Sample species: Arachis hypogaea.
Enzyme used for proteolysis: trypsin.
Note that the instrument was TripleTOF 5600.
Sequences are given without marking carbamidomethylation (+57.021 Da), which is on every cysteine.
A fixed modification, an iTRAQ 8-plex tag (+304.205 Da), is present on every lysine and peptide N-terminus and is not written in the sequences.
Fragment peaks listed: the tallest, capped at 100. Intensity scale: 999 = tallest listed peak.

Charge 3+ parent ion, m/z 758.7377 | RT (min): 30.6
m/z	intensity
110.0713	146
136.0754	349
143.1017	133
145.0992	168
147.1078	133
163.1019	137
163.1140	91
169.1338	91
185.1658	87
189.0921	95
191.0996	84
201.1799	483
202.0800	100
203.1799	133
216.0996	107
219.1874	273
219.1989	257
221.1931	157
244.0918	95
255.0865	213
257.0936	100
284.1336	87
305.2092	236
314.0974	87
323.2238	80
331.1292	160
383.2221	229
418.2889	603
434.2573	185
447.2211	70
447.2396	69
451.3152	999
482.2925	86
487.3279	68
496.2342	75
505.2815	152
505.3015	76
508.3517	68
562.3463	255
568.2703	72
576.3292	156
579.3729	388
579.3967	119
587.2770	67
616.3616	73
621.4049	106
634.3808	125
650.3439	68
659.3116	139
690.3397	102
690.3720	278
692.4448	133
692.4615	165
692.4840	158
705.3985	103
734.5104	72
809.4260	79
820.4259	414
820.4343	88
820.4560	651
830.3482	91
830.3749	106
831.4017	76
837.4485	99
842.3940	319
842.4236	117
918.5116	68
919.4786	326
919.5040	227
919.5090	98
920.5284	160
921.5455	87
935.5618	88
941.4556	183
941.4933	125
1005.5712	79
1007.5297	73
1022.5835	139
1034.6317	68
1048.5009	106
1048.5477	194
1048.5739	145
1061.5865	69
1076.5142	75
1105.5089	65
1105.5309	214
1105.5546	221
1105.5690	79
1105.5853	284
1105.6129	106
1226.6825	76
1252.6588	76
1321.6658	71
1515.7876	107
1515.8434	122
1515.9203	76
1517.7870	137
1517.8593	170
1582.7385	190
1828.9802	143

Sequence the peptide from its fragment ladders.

Precursor neutral mass is 2273.191 Da (m/z 758.7377, charge state 3+).

y series (read from the C-terminus; start 19.018, water plus a proton):
y1 451.3152: +432.2974 = K(+304.21)
y2 579.3729: +128.0577 = Q
y3 692.4615: +113.0886 = L/I
y5 935.5618: +243.1003 = perhaps D + Q, or E + N, or G + W (order unknown)
y6 1022.5835: +87.0217 = S
y8 1226.6825: +204.0990 = perhaps F + G (order unknown)
How far from the last y ion to MH+? 1047.52 = a gap, not read here

b series | from N-terminus | start H+ (1.007):
b1 418.2889: +417.2816 = L/I with the terminal +304.21
b3 634.3808: +216.0919 = perhaps D + T, or E + S (order unknown)
b4 705.3985: +71.0177 = A
b5 820.4343: +115.0358 = D
b6 919.5040: +99.0697 = V
b7 1048.5477: +129.0437 = E
b8 1105.5690: +57.0213 = G
b 1582.7385: +477.1695 = a gap, not read here
Between the last b ion and the whole peptide (MH+ - H2O): 673.45 = a gap, not read here

Joining the ladders at b 1105.5690 and y 1022.5835: 147.05 = F

From these steps alone: L(216.0919 Da)ADVEGFS(243.1003 Da)LQK. Each L may be isoleucine.

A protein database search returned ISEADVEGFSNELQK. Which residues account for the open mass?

SE accounts for the 216.0919 gap (calc. 216.075).
NE accounts for the 243.1003 gap (calc. 243.086).
Its calculated mass is 2273.200 Da, and the precursor gives 2273.191.

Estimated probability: 99%
Explained peaks: 451.3152 (y1); 579.3729 (y2); 692.4615 (y3); 935.5618 (y5); 1022.5835 (y6); 1226.6825 (y8); 418.2889 (b1); 634.3808 (b3); 705.3985 (b4); 820.4343 (b5); 919.5040 (b6); 1048.5477 (b7); 1105.5690 (b8); 1252.6588 (b9); 1582.7385 (b12); 562.3463 (y2-NH3); 918.5116 (y5-NH3); 1005.5712 (y6-NH3); 576.3292 (y7-H2O++); 616.3616 (b3-H2O); 1321.6658 (b10-H2O)